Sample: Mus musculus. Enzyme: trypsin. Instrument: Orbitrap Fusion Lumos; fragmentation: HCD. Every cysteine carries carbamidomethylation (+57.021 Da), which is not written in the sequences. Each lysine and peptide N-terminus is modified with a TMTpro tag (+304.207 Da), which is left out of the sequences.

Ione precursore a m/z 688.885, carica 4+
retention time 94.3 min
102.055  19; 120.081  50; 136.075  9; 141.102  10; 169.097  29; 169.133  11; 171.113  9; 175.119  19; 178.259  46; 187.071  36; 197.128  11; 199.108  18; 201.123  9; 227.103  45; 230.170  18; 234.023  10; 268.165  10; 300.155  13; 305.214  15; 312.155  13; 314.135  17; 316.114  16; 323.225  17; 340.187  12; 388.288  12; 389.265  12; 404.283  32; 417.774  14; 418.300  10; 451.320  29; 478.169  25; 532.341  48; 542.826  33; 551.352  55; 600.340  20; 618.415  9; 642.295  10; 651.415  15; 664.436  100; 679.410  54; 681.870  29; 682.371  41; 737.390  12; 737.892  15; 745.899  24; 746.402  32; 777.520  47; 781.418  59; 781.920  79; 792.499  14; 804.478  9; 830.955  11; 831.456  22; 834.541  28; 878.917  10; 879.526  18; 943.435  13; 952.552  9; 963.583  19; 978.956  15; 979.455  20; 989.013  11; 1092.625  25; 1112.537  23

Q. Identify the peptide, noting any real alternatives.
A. VFLLGEEVAQYDGAYKVSR [99%]

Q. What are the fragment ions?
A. 102.055 = immonium E; 120.081 = immonium F; 136.075 = immonium Y; 175.119 = y1; 300.155 = internal-LGE; 305.214 = intact tag; 316.114 = internal-GEE; 404.283 = b1; 542.826 = y7^2+; 551.352 = b2; 600.340 = y8^2+; 664.436 = b3; 681.870 = y9^2+; 682.371 = y9^2+ 13C; 737.390 = y10-NH3^2+; 737.892 = y10-NH3^2+ 13C; 745.899 = y10^2+; 746.402 = y10^2+ 13C; 777.520 = b4; 781.418 = y11^2+; 781.920 = y11^2+ 13C; 830.955 = y12^2+; 831.456 = y12^2+ 13C; 834.541 = b5; 963.583 = b6; 1092.625 = b7

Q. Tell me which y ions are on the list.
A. y1, y7, y8, y9, y10, y11 and y12.

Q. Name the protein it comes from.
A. Pyruvate dehydrogenase E1 component subunit beta, mitochondrial (Pdhb, Q9D051), residues 53 to 71.

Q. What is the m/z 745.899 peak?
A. The peak at m/z 745.899 is assigned to y10^2+, which represents the last 10 residues (QYDGAYKVSR), charge 2+.